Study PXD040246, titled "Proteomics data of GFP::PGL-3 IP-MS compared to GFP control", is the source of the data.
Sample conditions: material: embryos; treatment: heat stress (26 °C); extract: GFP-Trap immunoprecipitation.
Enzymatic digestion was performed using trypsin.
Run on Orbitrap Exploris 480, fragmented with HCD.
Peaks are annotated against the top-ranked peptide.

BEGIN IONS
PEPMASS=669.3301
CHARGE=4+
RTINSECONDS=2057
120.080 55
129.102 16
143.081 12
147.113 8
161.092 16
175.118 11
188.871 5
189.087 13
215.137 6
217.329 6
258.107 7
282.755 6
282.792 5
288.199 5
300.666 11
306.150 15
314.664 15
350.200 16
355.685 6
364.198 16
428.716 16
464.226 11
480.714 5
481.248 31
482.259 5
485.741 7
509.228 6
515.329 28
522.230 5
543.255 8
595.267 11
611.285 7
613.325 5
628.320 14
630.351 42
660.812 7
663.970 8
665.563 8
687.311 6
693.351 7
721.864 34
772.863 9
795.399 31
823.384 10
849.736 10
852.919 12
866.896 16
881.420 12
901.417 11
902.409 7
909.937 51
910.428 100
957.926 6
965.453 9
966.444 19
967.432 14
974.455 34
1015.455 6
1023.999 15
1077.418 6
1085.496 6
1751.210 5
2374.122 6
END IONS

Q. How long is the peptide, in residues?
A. Number of residues: 23.

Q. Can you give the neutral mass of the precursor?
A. Multiplying (m/z − 1.00728) by 4 gives a neutral mass of 2673.291 Da.

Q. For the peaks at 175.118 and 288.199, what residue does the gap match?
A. Observed difference: 113.081. Matching residue: leucine or isoleucine (L/I). Residue mass: 113.084.

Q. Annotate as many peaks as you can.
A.
immonium F	120.080
b4+++	161.092
y1	175.118
y2	288.199
b5-NH3++	306.150
b5++	314.664
b6-NH3++	355.685
b6++	364.198
b7++	428.716
b4-NH3	464.226
b4	481.248
b9++	485.741
y4	515.329
b10++	543.255
b5-NH3	611.285
y5-NH3	613.325
b5	628.320
y5	630.351
y11++	693.351
y12++	721.864
y13++	795.399
y14++	852.919
y15++	881.420
y16-NH3++	901.417
b16++	902.409
y16++	909.937
b17-NH3++	957.926
y17-H2O++	965.453
b17++	966.444
y17++	974.455
y18++	1023.999
b10	1085.496

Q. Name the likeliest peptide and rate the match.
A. KTNHFVEGGDFGNREDQIN[Deamidated]NLLR
Chance of being right: 95%
Lower-ranked matches: nothing close